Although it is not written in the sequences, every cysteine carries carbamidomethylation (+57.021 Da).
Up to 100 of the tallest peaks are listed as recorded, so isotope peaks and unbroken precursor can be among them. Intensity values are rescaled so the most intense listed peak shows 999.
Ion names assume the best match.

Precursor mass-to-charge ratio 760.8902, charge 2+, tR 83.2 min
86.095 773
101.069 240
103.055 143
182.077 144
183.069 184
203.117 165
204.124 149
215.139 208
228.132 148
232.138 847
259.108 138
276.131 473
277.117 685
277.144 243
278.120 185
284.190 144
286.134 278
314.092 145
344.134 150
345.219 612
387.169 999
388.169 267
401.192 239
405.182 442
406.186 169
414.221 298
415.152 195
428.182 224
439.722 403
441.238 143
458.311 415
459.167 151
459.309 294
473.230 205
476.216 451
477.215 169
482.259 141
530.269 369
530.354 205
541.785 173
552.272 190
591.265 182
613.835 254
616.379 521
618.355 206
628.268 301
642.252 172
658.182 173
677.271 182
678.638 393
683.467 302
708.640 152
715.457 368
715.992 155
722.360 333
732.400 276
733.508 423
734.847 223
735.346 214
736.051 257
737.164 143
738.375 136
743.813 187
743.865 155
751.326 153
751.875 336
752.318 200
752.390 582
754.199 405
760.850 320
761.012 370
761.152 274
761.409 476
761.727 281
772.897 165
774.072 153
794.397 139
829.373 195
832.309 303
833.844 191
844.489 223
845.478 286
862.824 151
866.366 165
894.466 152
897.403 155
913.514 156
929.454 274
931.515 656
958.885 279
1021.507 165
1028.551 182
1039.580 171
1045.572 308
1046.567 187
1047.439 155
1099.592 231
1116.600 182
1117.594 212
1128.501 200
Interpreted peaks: 387.169 (b3-H2O) | 232.138 (y2) | 86.095 (L/I immonium) | 277.117 (b2) | 931.515 (y9) | 345.219 (y3) | 752.390 (parent-NH3^2) | 616.379 (y6) | 476.216 (b4) | 405.182 (b3) | 458.311 (y4) | 715.457 (y7) | 751.875 (parent-H2O^2) | 1045.572 (y10) | 388.169 (b3-H2O iso1) | 613.835 (y12-H2O^2) | 1099.592 (y11-NH3) | 844.489 (y8) | 1117.594 (y11 iso1) | 1046.567 (y10 iso1) | 278.120 (b2 iso1) | 1028.551 (y10-NH3) | 1116.600 (y11) | 406.186 (b3 iso1) | 477.215 (b4 iso1) | 913.514 (y9-H2O) | 259.108 (b2-H2O)
Call: [+27.9949]-FTQANSEVSALLGR
Probability: 85%
Next best: FT[+27.9949]QANSEVSALLGR (prob. 5%)
Monoisotopic mass: 1519.7631 Da
Precursor mass error: +1.8 ppm
Matched intensity: 39%
Bonds covered: 10 of 13
Protein: ATP synthase subunit beta (L484_025862, W9R2H6)

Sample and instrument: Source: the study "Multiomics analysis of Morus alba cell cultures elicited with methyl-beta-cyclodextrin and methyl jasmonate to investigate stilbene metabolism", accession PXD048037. Source organism: Morus alba. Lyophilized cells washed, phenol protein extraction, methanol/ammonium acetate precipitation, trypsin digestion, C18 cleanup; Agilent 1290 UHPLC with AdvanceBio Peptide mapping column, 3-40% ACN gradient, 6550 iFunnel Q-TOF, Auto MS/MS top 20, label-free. Experimental condition: material: suspension culture cells; extract: total protein, phenol extraction, tryptic digest; time: 48 h. Enzyme used for proteolysis: trypsin. Peptides were fragmented with CID and the spectra were recorded on 6550 iFunnel Q-TOF LC/MS.